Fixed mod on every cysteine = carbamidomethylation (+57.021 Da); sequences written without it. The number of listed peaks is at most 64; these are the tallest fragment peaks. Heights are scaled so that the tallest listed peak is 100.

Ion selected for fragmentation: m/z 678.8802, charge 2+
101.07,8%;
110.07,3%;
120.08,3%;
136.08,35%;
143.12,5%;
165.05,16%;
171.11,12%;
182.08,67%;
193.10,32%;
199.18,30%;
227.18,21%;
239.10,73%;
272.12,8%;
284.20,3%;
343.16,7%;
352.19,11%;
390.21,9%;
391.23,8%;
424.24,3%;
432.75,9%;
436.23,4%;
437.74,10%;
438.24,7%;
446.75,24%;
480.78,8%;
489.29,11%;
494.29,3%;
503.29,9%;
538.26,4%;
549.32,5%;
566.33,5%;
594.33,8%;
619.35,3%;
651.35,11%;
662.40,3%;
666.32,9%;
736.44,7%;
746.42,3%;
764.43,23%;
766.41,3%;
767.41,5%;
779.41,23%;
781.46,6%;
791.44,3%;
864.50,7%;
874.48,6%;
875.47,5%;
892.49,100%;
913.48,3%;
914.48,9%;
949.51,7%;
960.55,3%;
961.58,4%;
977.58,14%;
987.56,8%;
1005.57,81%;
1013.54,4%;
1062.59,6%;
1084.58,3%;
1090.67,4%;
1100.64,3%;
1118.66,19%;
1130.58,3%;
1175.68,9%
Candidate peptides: {"LLTEHGLQLLGY": "high, 99%"}
Theoretical neutral mass: 1355.7449 Da
Precursor mass error: +0.7 ppm
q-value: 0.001
Species: Photorhabdus laumondii
Measured neutral mass: 1355.746 Da
Termini: one end was not made by the enzyme
Order not fixed by the main ion series: T3-H5
Peaks accounted for: y1 (182.08); y2 (239.10); y3 (352.19); y10 (1130.58); b2 (227.18); b5 (594.33); b6 (651.35); b7 (764.43); b8 (892.49); b8++ (446.75); b9 (1005.57); b9++ (503.29); b10 (1118.66); b11 (1175.68); b7-H2O (746.42); b8-H2O (874.48); b8-NH3 (875.47); b8-H2O++ (437.74); b8-NH3++ (438.24); b9-H2O (987.56); b9-H2O++ (494.29); b10-H2O (1100.64); a2 (199.18); a5 (566.33); a7 (736.44); a8 (864.50); a9 (977.58); a10 (1090.67); int(GL-CO) (143.12); int(GL) (171.11); int(LLG) (284.20); int(HGLQ) (436.23); imm(Q) (101.07); imm(H) (110.07); imm(Y) (136.08)

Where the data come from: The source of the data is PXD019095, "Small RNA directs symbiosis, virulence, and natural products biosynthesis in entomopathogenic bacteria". Organism(s): Photorhabdus laumondii. The protease used was trypsin. Spectra were acquired on Q Exactive.